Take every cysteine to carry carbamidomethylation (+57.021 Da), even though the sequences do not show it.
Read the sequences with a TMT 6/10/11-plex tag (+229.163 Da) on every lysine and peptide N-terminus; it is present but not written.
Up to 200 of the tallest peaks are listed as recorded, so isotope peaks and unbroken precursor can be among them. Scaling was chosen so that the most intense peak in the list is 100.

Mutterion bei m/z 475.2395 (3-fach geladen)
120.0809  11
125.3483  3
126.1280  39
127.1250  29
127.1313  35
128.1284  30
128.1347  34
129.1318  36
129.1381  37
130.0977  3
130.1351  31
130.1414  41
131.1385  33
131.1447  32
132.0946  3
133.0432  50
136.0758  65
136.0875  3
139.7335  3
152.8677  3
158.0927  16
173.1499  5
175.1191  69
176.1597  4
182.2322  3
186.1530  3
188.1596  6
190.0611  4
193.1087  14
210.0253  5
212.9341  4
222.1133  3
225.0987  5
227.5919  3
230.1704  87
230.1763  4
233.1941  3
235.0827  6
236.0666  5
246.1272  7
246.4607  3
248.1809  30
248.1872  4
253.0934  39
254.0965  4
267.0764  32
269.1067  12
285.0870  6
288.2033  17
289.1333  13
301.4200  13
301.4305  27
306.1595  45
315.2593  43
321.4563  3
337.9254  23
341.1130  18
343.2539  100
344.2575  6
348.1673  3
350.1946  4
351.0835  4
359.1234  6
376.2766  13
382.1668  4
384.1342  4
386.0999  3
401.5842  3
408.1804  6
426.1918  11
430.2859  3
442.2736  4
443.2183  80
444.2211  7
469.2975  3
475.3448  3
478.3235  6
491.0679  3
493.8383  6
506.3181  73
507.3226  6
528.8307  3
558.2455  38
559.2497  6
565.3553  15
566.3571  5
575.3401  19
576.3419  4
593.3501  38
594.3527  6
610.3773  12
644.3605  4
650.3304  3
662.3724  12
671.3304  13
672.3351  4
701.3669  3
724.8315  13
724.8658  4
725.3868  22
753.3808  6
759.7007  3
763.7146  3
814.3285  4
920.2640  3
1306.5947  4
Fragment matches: 175.12 (y1), 306.16 (y2), 443.22 (y3), 222.11 (y3^2+), 558.25 (y4), 671.33 (y5), 343.25 (b1), 506.32 (b2), 593.35 (b3), 753.38 (b4), 158.09 (y1-NH3), 289.13 (y2-NH3), 426.19 (y3-NH3), 814.33 (y6-NH3), 575.34 (b3-H2O), 315.26 (a1), 478.32 (a2), 565.36 (a3), 725.39 (a4), 225.10 (DH-CO internal), 253.09 (DH internal), 269.11 (HM internal), 384.13 (DHM internal), 133.04 (imm(C(cam))), 136.08 (imm(Y)), 230.17 (cleaved tag), 126.13 (tag reporter), 127.13 (tag reporter), 127.13 (tag reporter), 128.13 (tag reporter), 128.13 (tag reporter), 129.13 (tag reporter), 129.14 (tag reporter), 130.14 (tag reporter), 130.14 (tag reporter), 131.14 (tag reporter), 131.14 (tag reporter), 254.10 (DH internal M+1), 344.26 (b1 M+1), 444.22 (y3 M+1), 507.32 (b2 M+1), 559.25 (y4 M+1), 566.36 (a3 M+1), 576.34 (b3-H2O M+1), 594.35 (b3 M+1), 672.34 (y5 M+1)
Top hit: LYSCLDHMR
How sure: secure, 99%
Intensity explained: 76%
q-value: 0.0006
Protein: HBS1-like protein (Hbs1l, Q69ZS7)
Residues: 77-85
Species: Mus musculus

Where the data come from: The sample material stems from Mus musculus. The sample: run type: fraction series; material: hippocampus; time: 12 months of age; extract: RIPA-insoluble fraction (8 M urea, 2% SDS); tmt mix: wild type and N40K transgenic; fraction: 15. The peptides result from digestion with trypsin. Run on Q Exactive HF, fragmented with HCD.